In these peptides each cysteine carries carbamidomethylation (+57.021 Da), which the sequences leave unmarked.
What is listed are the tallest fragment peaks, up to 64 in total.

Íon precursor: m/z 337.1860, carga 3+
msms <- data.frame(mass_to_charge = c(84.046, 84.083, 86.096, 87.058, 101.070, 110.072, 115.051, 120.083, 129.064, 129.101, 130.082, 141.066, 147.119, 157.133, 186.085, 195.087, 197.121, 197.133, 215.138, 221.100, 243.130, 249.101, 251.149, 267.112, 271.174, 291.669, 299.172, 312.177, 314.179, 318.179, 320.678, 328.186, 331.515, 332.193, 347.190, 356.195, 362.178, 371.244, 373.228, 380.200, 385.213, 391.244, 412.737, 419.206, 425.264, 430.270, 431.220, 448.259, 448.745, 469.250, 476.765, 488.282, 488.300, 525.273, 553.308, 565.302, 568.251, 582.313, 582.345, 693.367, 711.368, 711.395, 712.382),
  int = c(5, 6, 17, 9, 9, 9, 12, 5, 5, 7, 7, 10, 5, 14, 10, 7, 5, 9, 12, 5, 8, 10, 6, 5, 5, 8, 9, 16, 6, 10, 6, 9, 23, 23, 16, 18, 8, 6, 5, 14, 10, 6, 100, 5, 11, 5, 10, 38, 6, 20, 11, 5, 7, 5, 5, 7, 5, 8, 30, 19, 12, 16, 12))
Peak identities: 332.193 = y3 +GQK; 469.250 = y4 +H; 582.345 = y5 +L; 291.669 = y5(2+); 711.368 = y6 +E; 356.195 = y6(2+); 412.737 = y7(2+) +L; 448.259 = y8(2+) +A; 476.765 = y9(2+) +G; 318.179 = y9(3+); 115.051 = b2 +GG; 186.085 = b3 +A; 299.172 = b4 +L; 129.101 = y1-H2O; 565.302 = y5-NH3; 693.367 = y6-H2O; 347.190 = y6-H2O(2+); 331.515 = prec-NH3(3+); 195.087 = internal HG; 251.149 = internal LH; 84.046 = immonium E-H2O; 86.096 = immonium L/I; 101.070 = immonium Q; 110.072 = immonium H
Best candidate: GGALELHGQK, 0.99
Elemental formula: C43H72N14O14
Calculated mass: 1008.5352 Da
Mass error: +0.9 ppm
Cleavages seen: 7 of 9
From protein: Cell migration-inducing and hyaluronan-binding protein (CEMIP, Q8WUJ3)
Location: 148-157
Taxon: Homo sapiens
Observed mass: 1008.536 Da

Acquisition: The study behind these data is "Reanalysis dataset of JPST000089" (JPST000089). Taxonomy: Homo sapiens. Conditions of this sample: strain: TIG-120; material: dermal fibroblast cells. Protein digestion was performed with trypsin. Measurements were performed with TripleTOF 5600 as the instrument.